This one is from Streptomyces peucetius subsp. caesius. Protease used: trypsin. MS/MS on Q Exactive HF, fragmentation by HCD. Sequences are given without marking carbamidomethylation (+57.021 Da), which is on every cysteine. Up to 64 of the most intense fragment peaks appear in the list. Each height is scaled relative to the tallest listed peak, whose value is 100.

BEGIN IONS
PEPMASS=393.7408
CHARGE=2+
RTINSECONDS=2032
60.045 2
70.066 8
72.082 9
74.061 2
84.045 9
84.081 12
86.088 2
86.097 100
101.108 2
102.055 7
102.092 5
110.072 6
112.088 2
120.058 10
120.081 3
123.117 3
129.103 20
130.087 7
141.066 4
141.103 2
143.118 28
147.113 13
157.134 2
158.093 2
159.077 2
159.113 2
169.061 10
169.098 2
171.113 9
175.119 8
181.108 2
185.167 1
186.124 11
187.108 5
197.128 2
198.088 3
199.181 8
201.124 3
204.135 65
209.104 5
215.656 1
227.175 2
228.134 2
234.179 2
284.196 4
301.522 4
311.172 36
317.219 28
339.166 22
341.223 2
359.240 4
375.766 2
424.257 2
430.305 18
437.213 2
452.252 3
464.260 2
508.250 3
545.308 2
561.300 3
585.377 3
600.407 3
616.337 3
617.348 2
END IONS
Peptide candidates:
1) EGGLLIGK (0.98)
Formula: C35H63N9O11
Matched intensity: 71%
Backbone bonds with an ion: 5 of 7
Source protein: alanine--glyoxylate transaminase (OGH68_30780, A0ABY6IHV4)
Measured neutral mass: 785.467 Da
Residues the ladder does not order: E1-G2, G3-L4
Interpreted peaks:
| m/z | ion |
|---|---|
| 147.113 | y1 |
| 204.135 | y2 |
| 317.219 | y3 |
| 430.305 | y4 |
| 215.656 | y4^2+ |
| 600.407 | y6 |
| 129.103 | y1-H2O |
| 130.087 | y1-NH3 |
| 186.124 | y2-H2O |
| 187.108 | y2-NH3 |
| 169.061 | b2-H2O |
| 339.166 | b4-H2O |
| 452.252 | b5-H2O |
| 102.055 | a1 |
| 159.077 | a2 |
| 143.118 | internal GL-CO |
| 171.113 | internal GL |
| 199.181 | internal LL-CO |
| 227.175 | internal LL |
| 228.134 | internal GGL |
| 284.196 | internal GLL |
| 84.045 | imm E-H2O |
| 84.081 | imm K-NH3 |
| 86.097 | imm L/I |
| 101.108 | imm K |